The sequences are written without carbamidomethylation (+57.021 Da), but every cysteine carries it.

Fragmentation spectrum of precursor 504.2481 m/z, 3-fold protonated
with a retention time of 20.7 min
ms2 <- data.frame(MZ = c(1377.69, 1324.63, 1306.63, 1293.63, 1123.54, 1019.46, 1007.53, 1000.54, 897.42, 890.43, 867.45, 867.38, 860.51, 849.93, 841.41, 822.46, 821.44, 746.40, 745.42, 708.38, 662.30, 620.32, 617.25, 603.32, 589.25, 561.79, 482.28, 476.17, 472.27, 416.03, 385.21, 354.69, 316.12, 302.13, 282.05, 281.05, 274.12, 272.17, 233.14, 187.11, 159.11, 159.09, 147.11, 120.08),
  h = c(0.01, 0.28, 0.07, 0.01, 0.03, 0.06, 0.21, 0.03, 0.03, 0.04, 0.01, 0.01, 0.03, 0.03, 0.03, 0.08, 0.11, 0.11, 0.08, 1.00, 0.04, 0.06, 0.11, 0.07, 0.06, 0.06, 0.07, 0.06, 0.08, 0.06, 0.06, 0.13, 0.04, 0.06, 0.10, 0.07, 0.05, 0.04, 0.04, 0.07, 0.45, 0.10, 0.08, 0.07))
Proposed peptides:
1. SVDSDWLPEGHLR (confidence 99%)
Modified residues: none | Elemental formula: C66H99N19O22 | Calculated mass: 1509.7212 Da | Error: +0.8 ppm | Matched intensity: 57% | Backbone bonds with an ion: 6 of 12 | Order taken from the database: S1-V2, W6-L7, P8-E9, G10-R13
Fragment annotation: 482.28 y4, 708.38 y6, 354.69 y6++, 1007.53 y8, 561.79 y9++, 1324.63 y11, 187.11 b2, 302.13 b3, 233.14 y4-NH3++, 1306.63 y11-H2O, 159.11 a2

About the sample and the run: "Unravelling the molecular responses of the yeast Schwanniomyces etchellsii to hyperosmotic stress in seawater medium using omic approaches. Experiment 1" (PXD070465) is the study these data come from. Experimental condition: organism: Schwanniomyces etchellsii; strain: CECT 11406; material: yeast cells. Digest: trypsin. Data acquired on TripleTOF 6600+.